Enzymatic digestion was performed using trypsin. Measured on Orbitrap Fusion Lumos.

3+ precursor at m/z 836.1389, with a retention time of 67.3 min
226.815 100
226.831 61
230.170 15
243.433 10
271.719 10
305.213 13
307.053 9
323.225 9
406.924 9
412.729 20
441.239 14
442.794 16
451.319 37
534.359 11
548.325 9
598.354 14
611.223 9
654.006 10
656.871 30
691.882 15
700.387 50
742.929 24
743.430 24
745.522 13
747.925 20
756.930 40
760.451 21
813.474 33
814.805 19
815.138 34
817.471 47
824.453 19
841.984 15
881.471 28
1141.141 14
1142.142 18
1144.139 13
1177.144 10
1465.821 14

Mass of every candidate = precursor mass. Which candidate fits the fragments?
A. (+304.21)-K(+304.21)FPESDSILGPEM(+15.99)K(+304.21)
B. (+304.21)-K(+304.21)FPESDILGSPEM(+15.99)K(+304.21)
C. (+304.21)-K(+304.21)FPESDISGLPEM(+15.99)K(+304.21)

Candidate A, (+304.21)-K(+304.21)FPESDSILGPEM(+15.99)K(+304.21).

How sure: 99%
Peak annotations: 700.387 b7++ | 817.471 y5-CH4SO | 756.930 b8++ | 451.319 y1 | 815.138 prec-CH4SO+++ iso1 | 813.474 b9++ | 656.871 b6++ | 881.471 y5 | 760.451 y4-CH4SO | 747.925 b8-H2O++ | 412.729 y4++ | 824.453 y4 | 814.805 prec-CH4SO+++ | 442.794 b2++ | 841.984 b10++ | 441.239 y5++ | 598.354 y2 | 305.213 tag ion | 534.359 y2-CH4SO